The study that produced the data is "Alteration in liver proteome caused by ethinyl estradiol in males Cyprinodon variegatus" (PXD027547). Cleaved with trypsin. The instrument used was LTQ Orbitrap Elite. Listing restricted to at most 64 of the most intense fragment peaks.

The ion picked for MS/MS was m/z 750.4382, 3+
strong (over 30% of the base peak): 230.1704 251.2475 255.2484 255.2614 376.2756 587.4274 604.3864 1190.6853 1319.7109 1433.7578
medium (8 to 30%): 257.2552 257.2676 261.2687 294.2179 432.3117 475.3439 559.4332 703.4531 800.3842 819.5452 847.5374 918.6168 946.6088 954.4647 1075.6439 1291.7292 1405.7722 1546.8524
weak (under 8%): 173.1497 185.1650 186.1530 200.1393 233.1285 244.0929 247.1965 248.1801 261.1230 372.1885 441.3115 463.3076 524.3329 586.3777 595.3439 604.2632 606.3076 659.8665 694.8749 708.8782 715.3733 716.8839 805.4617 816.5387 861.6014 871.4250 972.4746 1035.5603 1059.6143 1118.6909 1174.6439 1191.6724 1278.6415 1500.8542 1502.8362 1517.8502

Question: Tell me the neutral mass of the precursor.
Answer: Multiplying (m/z − 1.00728) by 3 gives a neutral mass of 2248.293 Da.

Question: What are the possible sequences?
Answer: [TMT6plex]-K[TMT6plex]PYVEDENLVEVK[TMT6plex] (0.99)

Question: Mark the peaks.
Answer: 1190.6853 = b6 | 1433.7578 = b8 | 1319.7109 = b7 | 230.1704 = tag ion | 604.3864 = y3 | 376.2756 = y1 | 587.4274 = b1 | 847.5374 = b3 | 819.5452 = a3 | 703.4531 = y4 | 559.4332 = a1 | 918.6168 = a4 | 475.3439 = y2 | 1291.7292 = a7 | 1405.7722 = a8 | 1075.6439 = b5 | 946.6088 = b4 | 294.2179 = b1^2+ | 1546.8524 = b9 | 816.5387 = y5 | 233.1285 = internal PY-CO | 261.1230 = internal PY | 1059.6143 = y7 | 586.3777 = y3-H2O | 708.8782 = b8-NH3^2+ | 604.2632 = internal PYVED | 244.0929 = internal EN | 1174.6439 = y8

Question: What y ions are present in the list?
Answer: y1, y2, y3, y4, y5, y7 and y8.

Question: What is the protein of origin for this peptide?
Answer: Aminopeptidase (A0A3Q2E5U5), residues 237 to 249.

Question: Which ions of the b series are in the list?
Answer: b1, b3, b4, b5, b6, b7, b8 and b9.

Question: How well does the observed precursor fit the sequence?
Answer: The calculated m/z comes out at 750.4381, for an error of +0.2 ppm.